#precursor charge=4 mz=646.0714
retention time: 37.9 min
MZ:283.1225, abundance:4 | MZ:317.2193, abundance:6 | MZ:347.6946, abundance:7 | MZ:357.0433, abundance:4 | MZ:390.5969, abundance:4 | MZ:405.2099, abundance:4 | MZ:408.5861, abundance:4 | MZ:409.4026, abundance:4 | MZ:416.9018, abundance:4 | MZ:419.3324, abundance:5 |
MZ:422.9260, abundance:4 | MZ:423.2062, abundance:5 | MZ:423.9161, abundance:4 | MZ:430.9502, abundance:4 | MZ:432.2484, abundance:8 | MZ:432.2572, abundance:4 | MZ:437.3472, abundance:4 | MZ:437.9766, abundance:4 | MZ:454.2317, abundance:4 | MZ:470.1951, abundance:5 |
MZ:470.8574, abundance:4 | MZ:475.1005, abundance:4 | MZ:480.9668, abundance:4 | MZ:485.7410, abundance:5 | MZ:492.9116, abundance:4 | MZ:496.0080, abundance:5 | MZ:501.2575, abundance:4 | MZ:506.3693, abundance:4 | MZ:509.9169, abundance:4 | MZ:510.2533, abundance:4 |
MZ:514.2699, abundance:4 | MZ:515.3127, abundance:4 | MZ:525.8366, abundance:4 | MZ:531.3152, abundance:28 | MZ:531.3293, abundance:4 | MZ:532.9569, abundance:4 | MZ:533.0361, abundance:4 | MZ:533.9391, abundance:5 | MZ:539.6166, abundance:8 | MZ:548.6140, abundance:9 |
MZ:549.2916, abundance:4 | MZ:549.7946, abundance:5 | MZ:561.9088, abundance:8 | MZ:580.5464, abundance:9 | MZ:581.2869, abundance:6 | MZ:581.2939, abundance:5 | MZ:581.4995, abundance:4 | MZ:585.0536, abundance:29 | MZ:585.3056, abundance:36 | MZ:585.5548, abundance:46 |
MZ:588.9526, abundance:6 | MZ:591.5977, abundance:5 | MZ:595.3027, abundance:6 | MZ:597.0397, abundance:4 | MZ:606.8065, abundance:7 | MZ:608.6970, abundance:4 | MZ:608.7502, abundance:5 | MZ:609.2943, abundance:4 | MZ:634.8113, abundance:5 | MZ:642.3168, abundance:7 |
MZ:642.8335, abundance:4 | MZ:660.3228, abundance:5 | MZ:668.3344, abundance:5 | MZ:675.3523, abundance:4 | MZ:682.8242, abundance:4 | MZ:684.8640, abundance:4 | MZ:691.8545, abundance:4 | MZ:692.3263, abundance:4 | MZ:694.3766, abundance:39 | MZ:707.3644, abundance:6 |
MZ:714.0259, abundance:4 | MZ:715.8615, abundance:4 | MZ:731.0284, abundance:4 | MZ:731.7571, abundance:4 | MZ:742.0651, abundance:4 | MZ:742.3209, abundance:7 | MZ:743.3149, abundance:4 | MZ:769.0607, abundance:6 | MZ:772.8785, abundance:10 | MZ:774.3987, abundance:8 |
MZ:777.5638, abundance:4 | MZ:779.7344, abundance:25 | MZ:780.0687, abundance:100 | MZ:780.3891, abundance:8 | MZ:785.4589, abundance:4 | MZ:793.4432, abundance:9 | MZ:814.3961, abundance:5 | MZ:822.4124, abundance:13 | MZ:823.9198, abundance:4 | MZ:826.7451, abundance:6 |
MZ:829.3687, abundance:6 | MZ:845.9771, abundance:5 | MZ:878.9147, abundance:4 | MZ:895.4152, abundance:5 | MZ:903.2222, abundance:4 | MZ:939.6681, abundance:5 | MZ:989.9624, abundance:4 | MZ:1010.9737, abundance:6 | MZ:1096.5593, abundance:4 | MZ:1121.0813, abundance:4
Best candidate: DEPQSQWDKVKDFANVYVDAVK (prob. 0.90)
Chemical formula: C116H173N29O38 | Explained intensity: 32% | Organism: Mus musculus | Observed mass: 2580.256 Da
Peak labels:
- 317.2193: y3
- 347.6946: y6++
- 432.2484: y4
- 470.1951: b4
- 531.3152: y5
- 585.0536: y20++++
- 585.3056: y20++++ isotope
- 585.5548: y20++++ 2nd isotope
- 684.8640: y12++
- 694.3766: y6
- 779.7344: y20+++
- 793.4432: y7
- 829.3687: b14-NH3++

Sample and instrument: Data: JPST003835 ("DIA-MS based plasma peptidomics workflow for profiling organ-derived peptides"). The sample derives from Mus musculus. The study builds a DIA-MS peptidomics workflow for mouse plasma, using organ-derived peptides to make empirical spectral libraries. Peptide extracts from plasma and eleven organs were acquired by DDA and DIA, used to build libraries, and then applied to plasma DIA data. Endogenous peptide extraction from mouse plasma (6 µL equivalent) and organs (400 µg equivalent); timsTOF HT LC-MS with DDA and DIA acquisition; some liver DDA runs compare precursor charge ranges 1-5 and 2-5. Sample conditions: material: plasma; extract: endogenous peptide extract. Was there a digestion step? No, the peptides were measured without protease treatment. Run on timsTOF HT.